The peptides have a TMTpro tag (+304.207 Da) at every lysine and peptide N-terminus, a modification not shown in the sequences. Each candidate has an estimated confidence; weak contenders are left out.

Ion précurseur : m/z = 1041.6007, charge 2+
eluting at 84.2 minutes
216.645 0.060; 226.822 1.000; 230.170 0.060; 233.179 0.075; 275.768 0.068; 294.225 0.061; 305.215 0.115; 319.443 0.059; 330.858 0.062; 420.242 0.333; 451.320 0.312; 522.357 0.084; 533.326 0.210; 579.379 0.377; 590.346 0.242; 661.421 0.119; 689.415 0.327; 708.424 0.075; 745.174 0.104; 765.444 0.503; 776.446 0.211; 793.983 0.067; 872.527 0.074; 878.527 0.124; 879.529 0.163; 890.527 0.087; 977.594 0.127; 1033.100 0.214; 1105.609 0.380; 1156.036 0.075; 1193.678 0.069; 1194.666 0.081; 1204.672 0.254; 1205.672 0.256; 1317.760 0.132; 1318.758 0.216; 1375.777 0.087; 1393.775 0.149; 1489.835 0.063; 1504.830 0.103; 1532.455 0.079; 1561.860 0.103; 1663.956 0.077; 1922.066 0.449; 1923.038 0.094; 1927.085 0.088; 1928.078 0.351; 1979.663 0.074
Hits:
1. DLGVSLTDVIGEGAK | near certain, 99%
Mods: only the fixed ones; Formula: C79[13C]14H158N18[15N]4O30; Error: +0.2 ppm; Bonds covered: 13 of 14; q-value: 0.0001; Protein: S1 motif domain-containing protein (Bd0954, Q6MPA5); Neutral mass: 2081.187 Da; Order not fixed by the main ion series: T7-D8
Peaks accounted for:
- 305.215: intact tag
- 420.242: b1
- 451.320: y1
- 522.357: y2
- 533.326: b2
- 579.379: y3
- 590.346: b3
- 661.421: a4
- 689.415: b4
- 708.424: y4
- 765.444: y5
- 776.446: b5
- 878.527: y6
- 977.594: y7
- 1105.609: b8
- 1193.678: y9
- 1204.672: b9
- 1205.672: b9+i
- 1317.760: b10
- 1375.777: y11-H2O
- 1393.775: y11

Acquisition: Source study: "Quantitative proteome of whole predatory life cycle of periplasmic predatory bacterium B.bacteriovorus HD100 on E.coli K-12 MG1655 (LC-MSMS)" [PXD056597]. The origin of the sample is Bdellovibrio bacteriovorus HD100. The sample: strain: HD100 and K-12 MG1655; material: cell pellet; genotype: wild type; medium: Ca/HEPES buffer. Cleaved with trypsin. The mass spectrometer was Orbitrap Fusion Lumos.